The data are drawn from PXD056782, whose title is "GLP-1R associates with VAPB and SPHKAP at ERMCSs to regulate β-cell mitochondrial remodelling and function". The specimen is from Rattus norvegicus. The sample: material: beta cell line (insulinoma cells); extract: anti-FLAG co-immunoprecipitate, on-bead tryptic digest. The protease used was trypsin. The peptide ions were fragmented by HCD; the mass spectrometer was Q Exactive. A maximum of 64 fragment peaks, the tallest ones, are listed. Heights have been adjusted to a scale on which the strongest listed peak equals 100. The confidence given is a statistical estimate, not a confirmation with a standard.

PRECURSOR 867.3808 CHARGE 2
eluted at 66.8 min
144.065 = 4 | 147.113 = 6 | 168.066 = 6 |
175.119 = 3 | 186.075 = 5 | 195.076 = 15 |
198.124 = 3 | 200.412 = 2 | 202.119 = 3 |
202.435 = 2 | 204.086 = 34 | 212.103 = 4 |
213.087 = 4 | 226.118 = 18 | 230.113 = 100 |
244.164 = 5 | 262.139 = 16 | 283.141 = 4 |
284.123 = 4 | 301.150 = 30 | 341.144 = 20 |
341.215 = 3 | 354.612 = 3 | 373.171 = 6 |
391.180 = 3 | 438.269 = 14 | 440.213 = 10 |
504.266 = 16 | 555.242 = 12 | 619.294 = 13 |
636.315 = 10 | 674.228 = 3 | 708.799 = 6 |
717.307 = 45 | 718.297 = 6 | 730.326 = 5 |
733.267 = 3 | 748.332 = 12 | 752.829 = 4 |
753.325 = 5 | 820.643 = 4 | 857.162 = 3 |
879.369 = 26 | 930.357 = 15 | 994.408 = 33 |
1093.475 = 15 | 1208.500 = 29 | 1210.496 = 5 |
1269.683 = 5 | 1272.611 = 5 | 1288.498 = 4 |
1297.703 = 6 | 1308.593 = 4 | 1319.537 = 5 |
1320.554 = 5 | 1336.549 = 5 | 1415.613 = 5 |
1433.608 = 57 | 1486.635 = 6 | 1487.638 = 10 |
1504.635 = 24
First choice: TQAPQDVDMEDLEDK
Chance of being right: 99%
Close rivals: none found
Mods: none; Theoretical neutral mass: 1732.7462 Da; Precursor mass error: +0.5 ppm; Intensity explained: 77%; Backbone bonds with an ion: 13 of 14; From protein: RCG48016, isoform CRA_c (C1h11orf98, A6HZX0); Location: 108-122; Species: Rattus norvegicus; Neutral mass: 1732.747 Da; Residues the ladder does not order: T1-Q2
Fragment ions:
144.065 = 4 <n/a> | 147.113 = 6 <y1> | 168.066 = 6 <n/a> |
175.119 = 3 <n/a> | 186.075 = 5 <n/a> | 195.076 = 15 <n/a> |
198.124 = 3 <PQ-CO internal> | 200.412 = 2 <n/a> | 202.119 = 3 <a2> |
202.435 = 2 <n/a> | 204.086 = 34 <n/a> | 212.103 = 4 <b2-H2O> |
213.087 = 4 <b2-NH3> | 226.118 = 18 <PQ internal> | 230.113 = 100 <b2> |
244.164 = 5 <n/a> | 262.139 = 16 <y2> | 283.141 = 4 <b3-H2O> |
284.123 = 4 <b3-NH3> | 301.150 = 30 <b3> | 341.144 = 20 <PQD internal> |
341.215 = 3 <n/a> | 354.612 = 3 <n/a> | 373.171 = 6 <y3-H2O> |
391.180 = 3 <y3> | 438.269 = 14 <n/a> | 440.213 = 10 <PQDV internal> |
504.266 = 16 <y4> | 555.242 = 12 <PQDVD internal> | 619.294 = 13 <y5> |
636.315 = 10 <n/a> | 674.228 = 3 <n/a> | 708.799 = 6 <y12-NH3^2> |
717.307 = 45 <y12^2> | 718.297 = 6 <n/a> | 730.326 = 5 <y6-H2O> |
733.267 = 3 <n/a> | 748.332 = 12 <y6> | 752.829 = 4 <y13^2> |
753.325 = 5 <y13^2 isotope> | 820.643 = 4 <n/a> | 857.162 = 3 <n/a> |
879.369 = 26 <y7> | 930.357 = 15 <n/a> | 994.408 = 33 <y8> |
1093.475 = 15 <y9> | 1208.500 = 29 <y10> | 1210.496 = 5 <n/a> |
1269.683 = 5 <n/a> | 1272.611 = 5 <n/a> | 1288.498 = 4 <n/a> |
1297.703 = 6 <n/a> | 1308.593 = 4 <n/a> | 1319.537 = 5 <y11-NH3> |
1320.554 = 5 <n/a> | 1336.549 = 5 <y11> | 1415.613 = 5 <y12-H2O> |
1433.608 = 57 <y12> | 1486.635 = 6 <y13-H2O> | 1487.638 = 10 <y13-NH3> |
1504.635 = 24 <y13>